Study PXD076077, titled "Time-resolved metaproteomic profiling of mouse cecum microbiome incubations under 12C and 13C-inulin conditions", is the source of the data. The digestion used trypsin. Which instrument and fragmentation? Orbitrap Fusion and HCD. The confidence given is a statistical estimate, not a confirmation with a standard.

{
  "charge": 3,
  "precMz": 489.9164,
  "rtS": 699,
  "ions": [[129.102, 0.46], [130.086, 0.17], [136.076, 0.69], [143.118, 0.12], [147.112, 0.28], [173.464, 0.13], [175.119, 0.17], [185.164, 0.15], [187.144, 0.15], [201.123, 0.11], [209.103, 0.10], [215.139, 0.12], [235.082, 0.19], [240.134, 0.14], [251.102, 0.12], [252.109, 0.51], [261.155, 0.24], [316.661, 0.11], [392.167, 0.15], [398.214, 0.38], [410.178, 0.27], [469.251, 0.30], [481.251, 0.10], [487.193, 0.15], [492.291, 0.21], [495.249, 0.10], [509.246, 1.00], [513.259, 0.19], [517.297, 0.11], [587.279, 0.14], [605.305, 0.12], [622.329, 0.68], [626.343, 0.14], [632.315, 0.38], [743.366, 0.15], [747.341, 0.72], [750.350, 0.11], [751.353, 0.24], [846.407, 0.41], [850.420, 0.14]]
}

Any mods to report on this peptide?
No, there is none to report.

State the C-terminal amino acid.
Lysine, K.

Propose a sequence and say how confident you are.
NHGTVIVDYAHNK (prob. 99%)

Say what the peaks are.
b5+ (509.246), y6+ (747.341), imm. Y (136.076), b6+ (622.329), b2+ (252.109), y1-H2O+ (129.102), y7+ (846.407), y5+ (632.315), y3+ (398.214), y4+ (469.251), y1+ (147.112), b4+ (410.178), y2+ (261.155), b2-NH3+ (235.082), y1-NH3+ (130.086), int(DYAH) (487.193), b4-H2O+ (392.167), b6-NH3+ (605.305), y5++ (316.661), int(TV) (201.123), int(AH) (209.103), a5+ (481.251)